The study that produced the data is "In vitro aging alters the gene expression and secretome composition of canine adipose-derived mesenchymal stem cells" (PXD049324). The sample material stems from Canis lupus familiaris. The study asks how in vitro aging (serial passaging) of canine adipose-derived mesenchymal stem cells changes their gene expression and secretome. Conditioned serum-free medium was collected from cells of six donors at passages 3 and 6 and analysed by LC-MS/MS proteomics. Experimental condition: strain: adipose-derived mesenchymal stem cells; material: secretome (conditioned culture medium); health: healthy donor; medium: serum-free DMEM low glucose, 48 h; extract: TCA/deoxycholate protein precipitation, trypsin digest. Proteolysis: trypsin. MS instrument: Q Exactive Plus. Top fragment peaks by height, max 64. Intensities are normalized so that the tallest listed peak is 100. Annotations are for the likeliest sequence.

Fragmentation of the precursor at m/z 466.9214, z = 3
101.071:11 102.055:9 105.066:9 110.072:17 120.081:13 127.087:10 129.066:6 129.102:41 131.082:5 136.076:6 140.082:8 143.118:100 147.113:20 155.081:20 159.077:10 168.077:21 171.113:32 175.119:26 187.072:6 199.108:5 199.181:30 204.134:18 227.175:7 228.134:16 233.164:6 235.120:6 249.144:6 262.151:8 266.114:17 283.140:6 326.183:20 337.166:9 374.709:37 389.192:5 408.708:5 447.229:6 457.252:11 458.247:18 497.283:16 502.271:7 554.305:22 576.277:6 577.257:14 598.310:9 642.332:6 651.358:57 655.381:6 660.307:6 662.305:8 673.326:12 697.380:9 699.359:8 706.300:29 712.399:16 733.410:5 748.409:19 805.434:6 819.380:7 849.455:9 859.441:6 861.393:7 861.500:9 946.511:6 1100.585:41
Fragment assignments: 110.072 (immonium H), 129.102 (y1-H2O), 143.118 (a2), 147.113 (y1), 171.113 (b2), 204.134 (y2), 228.134 (b3), 283.140 (int(GAPG)), 389.192 (int(PGPH)), 502.271 (y11^2), 598.310 (b14^2), 655.381 (y7), 712.399 (y8), 849.455 (y9), 946.511 (y10), 1100.585 (y12)
Best hit: AVGAPGPHGPVGPTGK
How sure: 99%
Modifications: none; Formula: C62H99N19O18; Calculated mass: 1397.7415 Da; Precursor error: +0.6 ppm; Matched intensity: 37%; Cleavages seen: 10 of 15; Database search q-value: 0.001; Taxon: Canis lupus; Observed mass: 1397.742 Da